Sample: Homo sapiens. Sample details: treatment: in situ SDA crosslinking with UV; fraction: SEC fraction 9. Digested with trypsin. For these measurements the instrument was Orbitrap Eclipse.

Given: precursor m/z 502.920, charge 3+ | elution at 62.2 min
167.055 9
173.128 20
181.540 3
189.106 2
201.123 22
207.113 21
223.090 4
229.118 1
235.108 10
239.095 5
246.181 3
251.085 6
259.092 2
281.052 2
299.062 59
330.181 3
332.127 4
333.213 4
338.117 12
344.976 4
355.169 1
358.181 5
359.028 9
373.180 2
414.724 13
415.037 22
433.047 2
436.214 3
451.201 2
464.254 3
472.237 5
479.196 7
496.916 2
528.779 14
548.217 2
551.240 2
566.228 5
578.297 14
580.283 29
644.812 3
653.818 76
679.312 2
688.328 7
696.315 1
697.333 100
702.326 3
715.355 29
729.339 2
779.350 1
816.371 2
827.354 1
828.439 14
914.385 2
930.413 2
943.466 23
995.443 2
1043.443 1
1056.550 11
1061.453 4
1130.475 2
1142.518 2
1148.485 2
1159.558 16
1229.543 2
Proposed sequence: ISFCLDIHNMSVK - very strong
PTMs: none
Share of listed intensity explained: 75%
Backbone bonds with an ion: 11 of 12
Protein: 26S proteasome non-ATPase regulatory subunit 3 (PSMD3, O43242)
Location: 480-492
Taxon: Homo sapiens
Neutral mass: 1505.738 Da
Order taken from the database: V12-K13
Annotation:
173.128 → a2
201.123 → b2
207.113 → internal-SF-CO
223.090 → internal-FC-CO
229.118 → internal-LD
235.108 → internal-SF
246.181 → y2
251.085 → internal-FC
330.181 → b3-H2O
332.127 → internal-CLD
333.213 → y3
338.117 → internal-SFC
358.181 → y6++
414.724 → y7++
436.214 → y11+++
451.201 → b4
464.254 → y4
472.237 → y8++
479.196 → internal-FCLD
496.916 → precursor-H2O+++
528.779 → y9++
578.297 → y5
580.283 → y10++
644.812 → y11-H2O++
653.818 → y11++
679.312 → b6
688.328 → y12-H2O++
697.333 → y12++
715.355 → y6
828.439 → y7
943.466 → y8
1056.550 → y9
1159.558 → y10